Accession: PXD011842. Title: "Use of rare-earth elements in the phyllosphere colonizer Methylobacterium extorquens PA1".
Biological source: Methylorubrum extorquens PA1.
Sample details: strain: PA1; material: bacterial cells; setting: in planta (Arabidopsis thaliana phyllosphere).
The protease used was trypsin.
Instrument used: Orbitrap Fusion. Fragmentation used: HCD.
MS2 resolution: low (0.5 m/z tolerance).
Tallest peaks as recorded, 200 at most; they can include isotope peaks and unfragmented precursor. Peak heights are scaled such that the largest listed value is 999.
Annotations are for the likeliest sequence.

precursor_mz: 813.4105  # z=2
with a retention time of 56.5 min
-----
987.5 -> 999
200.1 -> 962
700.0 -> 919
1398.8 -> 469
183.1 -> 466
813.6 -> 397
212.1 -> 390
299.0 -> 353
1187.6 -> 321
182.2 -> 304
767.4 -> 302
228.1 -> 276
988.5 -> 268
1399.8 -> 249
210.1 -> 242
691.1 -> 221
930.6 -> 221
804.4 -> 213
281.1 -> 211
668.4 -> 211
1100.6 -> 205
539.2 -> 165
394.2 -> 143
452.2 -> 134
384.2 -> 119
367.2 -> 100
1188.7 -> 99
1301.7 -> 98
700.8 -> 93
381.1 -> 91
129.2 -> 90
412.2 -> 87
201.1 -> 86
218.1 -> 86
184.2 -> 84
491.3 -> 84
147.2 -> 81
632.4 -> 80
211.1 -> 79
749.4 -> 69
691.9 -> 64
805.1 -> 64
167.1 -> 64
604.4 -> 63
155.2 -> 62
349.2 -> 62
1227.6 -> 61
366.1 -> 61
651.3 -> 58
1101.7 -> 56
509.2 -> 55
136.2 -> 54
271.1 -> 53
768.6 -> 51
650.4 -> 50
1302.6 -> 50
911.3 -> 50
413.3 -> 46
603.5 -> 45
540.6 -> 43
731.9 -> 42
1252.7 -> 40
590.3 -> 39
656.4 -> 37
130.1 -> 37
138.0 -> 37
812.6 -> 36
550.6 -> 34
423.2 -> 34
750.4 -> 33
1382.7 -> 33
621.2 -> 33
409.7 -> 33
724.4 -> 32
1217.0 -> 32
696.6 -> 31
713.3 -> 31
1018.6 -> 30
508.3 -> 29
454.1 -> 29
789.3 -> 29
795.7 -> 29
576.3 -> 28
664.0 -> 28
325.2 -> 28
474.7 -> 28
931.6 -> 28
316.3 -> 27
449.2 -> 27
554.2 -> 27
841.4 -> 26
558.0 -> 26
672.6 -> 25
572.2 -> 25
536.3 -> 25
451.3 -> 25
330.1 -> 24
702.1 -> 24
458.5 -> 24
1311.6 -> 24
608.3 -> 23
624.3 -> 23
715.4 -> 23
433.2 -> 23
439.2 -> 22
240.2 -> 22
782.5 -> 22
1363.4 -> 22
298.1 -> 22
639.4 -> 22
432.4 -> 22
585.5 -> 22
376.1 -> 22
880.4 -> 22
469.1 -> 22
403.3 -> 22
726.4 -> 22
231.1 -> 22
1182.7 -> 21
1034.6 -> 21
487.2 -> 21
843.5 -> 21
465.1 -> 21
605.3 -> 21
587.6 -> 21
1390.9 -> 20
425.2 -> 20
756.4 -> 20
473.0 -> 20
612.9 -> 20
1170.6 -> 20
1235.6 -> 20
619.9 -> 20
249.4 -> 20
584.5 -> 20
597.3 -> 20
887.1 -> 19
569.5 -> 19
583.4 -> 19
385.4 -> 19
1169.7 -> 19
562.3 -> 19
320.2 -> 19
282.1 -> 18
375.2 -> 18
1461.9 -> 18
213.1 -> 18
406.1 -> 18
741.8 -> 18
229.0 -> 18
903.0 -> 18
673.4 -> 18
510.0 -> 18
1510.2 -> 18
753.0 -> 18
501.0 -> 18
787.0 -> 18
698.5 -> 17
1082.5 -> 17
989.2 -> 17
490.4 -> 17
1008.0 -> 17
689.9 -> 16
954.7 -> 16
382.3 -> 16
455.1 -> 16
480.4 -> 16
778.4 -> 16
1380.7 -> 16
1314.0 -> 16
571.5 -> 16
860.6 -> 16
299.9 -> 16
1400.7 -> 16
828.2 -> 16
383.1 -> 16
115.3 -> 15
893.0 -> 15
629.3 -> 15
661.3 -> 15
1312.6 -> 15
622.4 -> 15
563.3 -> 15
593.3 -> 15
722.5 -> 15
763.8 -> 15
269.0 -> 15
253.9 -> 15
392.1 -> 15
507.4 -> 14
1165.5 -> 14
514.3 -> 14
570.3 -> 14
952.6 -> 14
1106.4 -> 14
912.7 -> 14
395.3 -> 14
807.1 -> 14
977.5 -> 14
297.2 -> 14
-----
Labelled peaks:
  147.2 y1
  218.1 y2
  381.1 y3
  452.2 y4
  539.2 y5
  668.4 y6
  767.4 y7
  384.2 y7²⁺
  930.6 y8
  987.5 y9
  1100.6 y10
  1187.6 y11
  1301.7 y12
  1398.8 y13
  700.0 y13²⁺
  228.1 b2
  325.2 b3
  439.2 b4
  639.4 b6
  129.2 y1-H2O
  650.4 y6-H2O
  1170.6 y11-NH3
  210.1 b2-H2O
  508.3 b5-H2O
  841.4 b8-H2O
  1227.6 b12-H2O
  200.1 a2
  804.4 p-H2O²⁺
  136.2 immonium Y
  382.3 y3 isotope
  768.6 y7 isotope
  931.6 y8 isotope
  988.5 y9 isotope
  1101.7 y10 isotope
  1188.7 y11 isotope
  1302.6 y12 isotope
  1399.8 y13 isotope
Potential peptides:
1. QVPNSIGYVESAYAK, firm, 99%
Chemical formula: C73H112N18O24
Monoisotopic mass: 1624.8097 Da
Matched intensity: 52%
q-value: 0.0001